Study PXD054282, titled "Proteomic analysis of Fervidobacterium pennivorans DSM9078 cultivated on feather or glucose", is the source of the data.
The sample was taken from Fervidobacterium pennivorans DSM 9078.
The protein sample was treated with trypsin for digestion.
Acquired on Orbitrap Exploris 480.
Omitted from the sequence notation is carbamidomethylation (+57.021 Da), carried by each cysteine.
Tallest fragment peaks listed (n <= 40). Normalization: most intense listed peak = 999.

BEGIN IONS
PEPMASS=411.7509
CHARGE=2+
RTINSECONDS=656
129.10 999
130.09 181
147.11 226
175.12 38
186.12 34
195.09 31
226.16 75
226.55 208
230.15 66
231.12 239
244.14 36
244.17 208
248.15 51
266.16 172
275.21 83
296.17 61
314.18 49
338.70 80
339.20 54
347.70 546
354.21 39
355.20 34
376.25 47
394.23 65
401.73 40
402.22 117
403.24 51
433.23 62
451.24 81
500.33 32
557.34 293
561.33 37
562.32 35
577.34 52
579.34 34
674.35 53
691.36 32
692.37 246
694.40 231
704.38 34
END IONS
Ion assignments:
y1+ +K 147.11
y2+ +P 244.17
y4+ +KQ 500.33
y5+ +G 557.34
y6+ +H 694.40
y6++ 347.70
b2+ +KH 266.16
b5+ +GKQ 579.34
b6++ +P 338.70
y1-H2O+ 129.10
y1-NH3+ 130.09
y2-H2O+ 226.16
y3-H2O+ 354.21
y3-NH3+ 355.20
y6-NH3++ 339.20
b2-H2O+ 248.15
b5-H2O+ 561.33
b5-NH3+ 562.32
p-NH3++ 403.24
int GK 186.12
int HG 195.09
int GKQ 314.18
int HGKQ 451.24
Plausible peptides:
1) KHGKQPK | 0.99
PTMs: none | Chemical formula: C36H63N13O9 | Mass error: +0.1 ppm | Explained intensity: 71% | Cleavages seen: 5 of 6 | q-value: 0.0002 | From protein: Amino acid/amide ABC transporter ATP-binding protein 1, HAAT family (Ferpe_1494, H9UDH0) | Observed mass: 821.487 Da | Residues whose order the peaks leave open: K4-Q5